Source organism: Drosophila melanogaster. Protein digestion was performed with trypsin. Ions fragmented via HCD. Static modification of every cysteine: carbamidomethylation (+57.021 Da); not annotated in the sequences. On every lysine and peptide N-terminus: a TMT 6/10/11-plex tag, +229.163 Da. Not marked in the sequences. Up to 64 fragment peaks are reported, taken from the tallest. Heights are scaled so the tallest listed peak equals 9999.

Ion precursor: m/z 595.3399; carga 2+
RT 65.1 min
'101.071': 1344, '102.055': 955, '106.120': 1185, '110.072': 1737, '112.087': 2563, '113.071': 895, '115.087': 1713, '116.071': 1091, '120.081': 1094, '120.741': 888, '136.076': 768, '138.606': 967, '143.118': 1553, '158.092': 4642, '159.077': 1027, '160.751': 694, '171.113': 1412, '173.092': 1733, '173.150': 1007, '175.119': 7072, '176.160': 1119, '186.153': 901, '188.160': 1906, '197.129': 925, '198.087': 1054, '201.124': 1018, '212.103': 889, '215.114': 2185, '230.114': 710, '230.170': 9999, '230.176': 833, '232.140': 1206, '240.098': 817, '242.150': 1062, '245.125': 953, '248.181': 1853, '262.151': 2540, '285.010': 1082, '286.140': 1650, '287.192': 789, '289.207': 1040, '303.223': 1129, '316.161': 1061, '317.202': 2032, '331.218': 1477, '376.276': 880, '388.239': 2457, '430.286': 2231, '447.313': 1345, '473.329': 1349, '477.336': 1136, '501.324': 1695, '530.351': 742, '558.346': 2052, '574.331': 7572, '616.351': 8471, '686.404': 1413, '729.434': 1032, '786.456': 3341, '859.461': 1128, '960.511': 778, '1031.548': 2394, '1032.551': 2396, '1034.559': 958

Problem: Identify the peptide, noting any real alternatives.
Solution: TGIDLGATGR
Reliability: 99%
Other candidates: none close

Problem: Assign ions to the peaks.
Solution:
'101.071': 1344 [unassigned], '102.055': 955 [unassigned], '106.120': 1185 [unassigned], '110.072': 1737 [unassigned], '112.087': 2563 [Imm-R-NH3], '113.071': 895 [unassigned], '115.087': 1713 [unassigned], '116.071': 1091 [unassigned], '120.081': 1094 [unassigned], '120.741': 888 [unassigned], '136.076': 768 [unassigned], '138.606': 967 [unassigned], '143.118': 1553 [unassigned], '158.092': 4642 [y_1-NH3], '159.077': 1027 [unassigned], '160.751': 694 [unassigned], '171.113': 1412 [unassigned], '173.092': 1733 [unassigned], '173.150': 1007 [unassigned], '175.119': 7072 [y_1], '176.160': 1119 [unassigned], '186.153': 901 [unassigned], '188.160': 1906 [unassigned], '197.129': 925 [unassigned], '198.087': 1054 [unassigned], '201.124': 1018 [unassigned], '212.103': 889 [int. GAT-H2O], '215.114': 2185 [y_2-NH3], '230.114': 710 [int. GAT], '230.170': 9999 [intact tag], '230.176': 833 [unassigned], '232.140': 1206 [y_2], '240.098': 817 [unassigned], '242.150': 1062 [int. LGA], '245.125': 953 [unassigned], '248.181': 1853 [unassigned], '262.151': 2540 [unassigned], '285.010': 1082 [unassigned], '286.140': 1650 [int. GID], '287.192': 789 [unassigned], '289.207': 1040 [unassigned], '303.223': 1129 [a_1], '316.161': 1061 [y_3-NH3], '317.202': 2032 [unassigned], '331.218': 1477 [b_1], '376.276': 880 [unassigned], '388.239': 2457 [b_2], '430.286': 2231 [unassigned], '447.313': 1345 [unassigned], '473.329': 1349 [a_3], '477.336': 1136 [unassigned], '501.324': 1695 [b_3], '530.351': 742 [unassigned], '558.346': 2052 [unassigned], '574.331': 7572 [y_6], '616.351': 8471 [b_4], '686.404': 1413 [unassigned], '729.434': 1032 [b_5], '786.456': 3341 [b_6], '859.461': 1128 [y_9], '960.511': 778 [unassigned], '1031.548': 2394 [unassigned], '1032.551': 2396 [unassigned], '1034.559': 958 [unassigned]

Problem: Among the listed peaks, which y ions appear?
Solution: y1, y2, y6 and y9.

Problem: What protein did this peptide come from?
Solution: Caper, isoform A (Caper, Q9VM49), residues 430 to 439.

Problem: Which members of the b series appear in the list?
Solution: b1, b2, b3, b4, b5 and b6.

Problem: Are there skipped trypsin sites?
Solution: None were missed.